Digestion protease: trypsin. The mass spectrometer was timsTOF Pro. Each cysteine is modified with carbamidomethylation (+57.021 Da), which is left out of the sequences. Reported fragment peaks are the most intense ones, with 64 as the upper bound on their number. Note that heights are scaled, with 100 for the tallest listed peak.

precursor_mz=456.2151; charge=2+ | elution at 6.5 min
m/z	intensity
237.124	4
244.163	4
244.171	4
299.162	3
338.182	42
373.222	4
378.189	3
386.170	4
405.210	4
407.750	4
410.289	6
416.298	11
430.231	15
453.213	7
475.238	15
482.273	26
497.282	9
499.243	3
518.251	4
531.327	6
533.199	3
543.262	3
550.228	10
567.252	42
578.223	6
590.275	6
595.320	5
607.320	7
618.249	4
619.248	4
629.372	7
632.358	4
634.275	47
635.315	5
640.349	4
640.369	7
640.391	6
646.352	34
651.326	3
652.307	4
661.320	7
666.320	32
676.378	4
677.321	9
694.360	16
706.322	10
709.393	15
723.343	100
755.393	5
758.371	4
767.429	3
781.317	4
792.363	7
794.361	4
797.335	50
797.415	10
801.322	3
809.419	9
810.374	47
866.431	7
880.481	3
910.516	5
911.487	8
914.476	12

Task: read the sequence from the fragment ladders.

For precursor m/z 456.2151 and charge 2+: neutral mass 910.416 Da.

y series, reading in from the C-terminus, initial value water plus a proton (19.018):
y2 338.182: +319.164 = tentatively R + Y, order unknown
y3 453.213: +115.031 = D
y4 567.252: +114.039 = N
y5 666.320: +99.068 = V
y6 723.343: +57.023 = G
y7 810.374: +87.031 = S
Between the last y ion and the whole peptide (MH+): 101.05 = T

Combined: TSGVND[319.164]. These steps give only the mass of each gap.

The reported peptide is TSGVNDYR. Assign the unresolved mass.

YR weighs 319.164, for the gap of 319.164.
Calculated mass 910.414 Da; observed 910.416 Da.

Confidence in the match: 0.99
Fragment ions: 723.343 y6 | 810.374 y7 | 338.182 y2 | 567.252 y4 | 666.320 y5 | 550.228 y4-NH3 | 706.322 y6-NH3 | 453.213 y3 | 792.363 y7-H2O | 386.170 GVND internal